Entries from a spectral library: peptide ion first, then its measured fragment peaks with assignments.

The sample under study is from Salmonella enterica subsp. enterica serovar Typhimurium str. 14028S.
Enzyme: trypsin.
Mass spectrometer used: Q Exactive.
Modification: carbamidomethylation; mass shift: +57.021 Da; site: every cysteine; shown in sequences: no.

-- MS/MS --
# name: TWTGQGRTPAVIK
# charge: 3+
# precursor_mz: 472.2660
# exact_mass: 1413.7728
idx,M/Z,INTENSITY,ion
1,1127.654,100,y11+
2,868.465,38,
3,260.140,31,a2+
4,981.549,16,
5,1026.604,15,y10+
6,147.113,14,y1+
7,769.398,14,
8,259.123,13,
9,288.135,11,b2+
10,1170.590,11,
11,129.066,10,
12,260.197,10,y2+
13,1313.736,10,y12+
14,1267.710,10,
15,132.081,10,
16,187.087,9,
17,840.470,8,
18,130.086,8,y1-NH3+
19,129.103,8,y1-H2O+
20,1178.671,7,
21,953.550,7,
22,217.137,5,
23,159.092,4,W immonium
24,767.417,4,
25,1296.708,4,y12-NH3+
26,1109.633,3,y11-H2O+
27,1054.540,3,
28,1295.717,3,y12-H2O+
29,1137.632,3,
30,1073.548,2,
31,420.735,2,
32,1083.622,2,
33,1026.580,2,
34,170.060,2,
35,172.115,2,
36,427.241,2,
37,500.258,2,
38,1008.513,2,
39,870.459,2,
40,485.295,1,y9++
41,850.444,1,
42,242.186,1,y2-H2O+
43,421.267,1,y8++
44,270.124,1,b2-H2O+
45,1009.539,1,
46,359.265,1,y3+
47,824.445,1,
48,243.113,1,
49,555.822,1,y11-NH3++
50,527.355,1,y5+
Conf.: confident